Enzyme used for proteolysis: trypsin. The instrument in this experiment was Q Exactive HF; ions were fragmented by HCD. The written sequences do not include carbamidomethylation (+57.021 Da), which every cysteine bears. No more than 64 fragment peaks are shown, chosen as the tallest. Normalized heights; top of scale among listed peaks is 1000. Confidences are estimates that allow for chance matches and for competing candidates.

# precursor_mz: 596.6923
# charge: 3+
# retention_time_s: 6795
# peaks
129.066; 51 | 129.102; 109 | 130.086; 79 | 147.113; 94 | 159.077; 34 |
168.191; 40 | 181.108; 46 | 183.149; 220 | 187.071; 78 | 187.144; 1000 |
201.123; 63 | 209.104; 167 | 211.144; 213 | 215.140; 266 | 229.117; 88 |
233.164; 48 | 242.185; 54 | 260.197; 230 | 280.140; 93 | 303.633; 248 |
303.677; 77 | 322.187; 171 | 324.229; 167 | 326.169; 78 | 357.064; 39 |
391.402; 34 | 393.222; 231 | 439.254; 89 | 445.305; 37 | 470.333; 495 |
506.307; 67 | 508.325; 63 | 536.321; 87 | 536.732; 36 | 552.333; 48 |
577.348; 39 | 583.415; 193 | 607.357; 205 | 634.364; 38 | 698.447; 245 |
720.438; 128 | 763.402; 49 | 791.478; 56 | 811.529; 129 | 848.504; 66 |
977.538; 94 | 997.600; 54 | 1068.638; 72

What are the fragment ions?
147.113 = y1; 260.197 = y2; 187.144 = y3²⁺; 470.333 = y4; 583.415 = y5; 698.447 = y6; 811.529 = y7; 997.600 = y9; 1068.638 = y10; 215.140 = b2; 536.321 = b5; 607.357 = b6; 720.438 = b7; 791.478 = b8; 848.504 = b9; 977.538 = b10; 129.102 = y1-H2O; 130.086 = y1-NH3; 242.185 = y2-H2O; 508.325 = a5; 129.066 = internal AG; 159.077 = internal GE-CO; 181.108 = internal AH-CO; 183.149 = internal LP-CO; 187.071 = internal GE; 201.123 = internal LD-CO; 209.104 = internal AH; 211.144 = internal LP; 229.117 = internal LD; 280.140 = internal AHA; 322.187 = internal LAH; 324.229 = internal LPI; 326.169 = internal DLP; 393.222 = internal LAHA; 439.254 = internal LDLP

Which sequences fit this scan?
TLLAHAIAGELDLPILK
Confidence: secure

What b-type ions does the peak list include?
b2, b5, b6, b7, b8, b9 and b10.

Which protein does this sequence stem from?
Nuclear valosin-containing protein-like (NVL, O15381, Homo sapiens), residues 312 to 328.

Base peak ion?
The ion y3²⁺ accounts for m/z 187.144: the last 3 residues (ILK), charge 2+.

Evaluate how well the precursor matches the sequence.
Calculated m/z 596.6925 implies an error of -0.3 ppm.